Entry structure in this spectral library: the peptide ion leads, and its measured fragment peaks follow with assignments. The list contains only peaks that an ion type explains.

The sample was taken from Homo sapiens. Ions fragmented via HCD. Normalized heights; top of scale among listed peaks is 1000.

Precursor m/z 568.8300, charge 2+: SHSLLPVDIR
(110.0722, 159) <immonium H>
(158.0928, 24) <y1-NH3>
(173.1294, 102) <internal SL-CO>
(175.1198, 145) <y1>
(183.1140, 25) <internal SL-H2O>
(197.1046, 40) <a2>
(201.1245, 282) <internal SL>
(207.0888, 59) <b2-H2O>
(225.0994, 503) <b2>
(271.1777, 53) <y2-NH3>
(288.2045, 1000) <y2>
(294.1212, 118) <b3-H2O>
(312.1312, 89) <b3>
(312.1584, 56) <internal PVD>
(407.2051, 103) <b4-H2O>
(510.3054, 23) <a5>
(520.2902, 58) <b5-H2O>
(538.3023, 72) <b5>
(582.3287, 28) <y5-NH3>
(599.3544, 224) <y5>
(712.4388, 99) <y6>
(825.5240, 122) <y7>
(894.5461, 30) <y8-H2O>
(912.5558, 294) <y8>
Est. probability: 0.99

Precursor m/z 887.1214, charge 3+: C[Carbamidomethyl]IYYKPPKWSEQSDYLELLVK
(129.1018, 375) <y1-H2O>
(130.0858, 85) <y1-NH3>
(133.0426, 113) <a1>
(136.0751, 227) <immonium Y>
(147.1121, 142) <y1>
(159.0909, 69) <immonium W>
(226.1538, 38) <internal KP>
(246.1259, 1000) <a2>
(246.1795, 136) <y2>
(249.1585, 24) <internal IY-CO>
(274.1206, 488) <b2>
(277.1539, 23) <internal IY>
(292.1645, 68) <internal YK>
(299.1374, 56) <internal YY-CO>
(323.2061, 128) <internal KPP>
(327.1313, 26) <internal YY>
(359.2631, 57) <y3>
(409.1875, 38) <a3>
(437.1831, 303) <b3>
(455.2265, 28) <internal YYK>
(472.3481, 66) <y4>
(572.2488, 36) <a4>
(600.2444, 57) <b4>
(601.3887, 32) <y5>
(725.3536, 34) <internal PPKWSE>
(877.5382, 48) <y7>
(881.4429, 31) <precursor-NH3 3+>
(917.9789, 23) <y15 2+>
(957.4988, 26) <y16-H2O 2+>
(957.9821, 42) <y16-NH3 2+>
(966.5055, 372) <y16 2+>
(973.4456, 30) <b15 2+>
(992.5711, 32) <y8>
(1030.5505, 51) <y17 2+>
(1050.5315, 31) <b8>
(1079.5940, 66) <y9>
(1094.4994, 46) <b17 2+>
(1112.0830, 38) <y18 2+>
(1193.6165, 102) <y19 2+>
(1207.6526, 37) <y10>
(1336.7021, 23) <y11>
(1423.7294, 55) <y12>
Est. probability: 0.99

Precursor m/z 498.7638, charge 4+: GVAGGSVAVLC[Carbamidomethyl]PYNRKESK
(129.0656, 76) <internal AG>
(129.1021, 1000) <a2>
(130.0860, 81) <y1-NH3>
(133.0428, 114) <immonium C(cam)>
(136.0754, 275) <immonium Y>
(143.1176, 81) <internal VA-CO>
(147.1125, 100) <y1>
(157.0968, 220) <b2>
(171.1125, 97) <internal VA>
(186.0868, 44) <internal AGG>
(228.1335, 36) <b3>
(234.1441, 86) <y2>
(273.1186, 44) <internal AGGS>
(274.1211, 83) <internal LC[Carbamidomethyl]>
(502.2645, 37) <y8-H2O 2+>
(510.2711, 40) <b7-H2O>
(511.2739, 191) <y8 2+>
(582.7800, 48) <y9-NH3 2+>
(591.2905, 165) <y9 2+>
(647.8306, 146) <y10 2+>
(697.3643, 113) <y11 2+>
(732.8832, 183) <y12 2+>
(782.4191, 39) <y13 2+>
(1021.5399, 223) <y8>
(1181.5699, 59) <y9>
Est. probability: 0.99

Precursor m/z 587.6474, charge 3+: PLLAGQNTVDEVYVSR
(129.0668, 43) <internal AG>
(136.0764, 159) <immonium Y>
(158.0935, 84) <y1-NH3>
(175.1200, 251) <y1>
(183.1502, 396) <a2>
(185.1298, 39) <internal LA>
(186.0874, 44) <internal GQ>
(198.0887, 104) <internal NT-H2O>
(211.1453, 371) <b2>
(215.1029, 42) <internal VD>
(216.0992, 60) <internal NT>
(217.0829, 73) <internal DE-CO>
(227.0673, 101) <internal DE-H2O>
(235.1454, 132) <internal VY-CO>
(245.0777, 229) <internal DE>
(245.1248, 101) <y2-NH3>
(262.1522, 209) <y2>
(263.1384, 77) <internal VY>
(324.2300, 218) <b3>
(344.1472, 101) <internal VDE>
(344.1942, 39) <y3-NH3>
(361.2214, 309) <y3>
(367.2727, 66) <a4>
(395.2669, 172) <b4>
(452.2911, 43) <b5>
(506.2758, 39) <y4-H2O>
(524.2856, 1000) <y4>
(563.3239, 44) <b6-NH3>
(580.3475, 177) <b6>
(623.3549, 417) <y5>
(677.3656, 115) <b7-NH3>
(694.3912, 86) <b7>
(734.3874, 86) <y6-H2O>
(752.3967, 332) <y6>
(777.4288, 225) <b8-H2O>
(795.4429, 63) <b8>
(867.4251, 786) <y7>
(966.4937, 131) <y8>
(1009.5383, 51) <b10>
(1138.5743, 41) <b11>
Est. probability: 0.99

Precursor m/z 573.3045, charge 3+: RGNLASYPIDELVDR
(136.0765, 933) <immonium Y>
(157.1089, 46) <y1-H2O>
(158.0933, 41) <y1-NH3>
(175.1200, 542) <y1>
(183.1503, 538) <internal PI-CO>
(211.1455, 133) <internal PI>
(245.0781, 107) <internal DE>
(273.1208, 54) <y2-NH3>
(290.1480, 114) <y2>
(326.1726, 194) <internal PID>
(328.1755, 74) <b3>
(358.1615, 87) <internal IDE>
(389.2159, 247) <y3>
(413.2632, 89) <a4>
(441.2591, 193) <b4>
(455.2132, 23) <internal PIDE>
(484.3006, 65) <a5>
(502.3013, 273) <y4>
(512.2974, 200) <b5>
(571.3345, 136) <a6>
(581.3187, 788) <b6-H2O>
(599.3290, 591) <b6>
(613.3324, 155) <y5-H2O>
(631.3460, 414) <y5>
(728.3669, 26) <y6-H2O>
(734.3987, 701) <a7>
(744.3814, 49) <b7-H2O>
(746.3715, 1000) <y6>
(762.3933, 815) <b7>
(956.5099, 392) <y8>
Est. probability: 0.99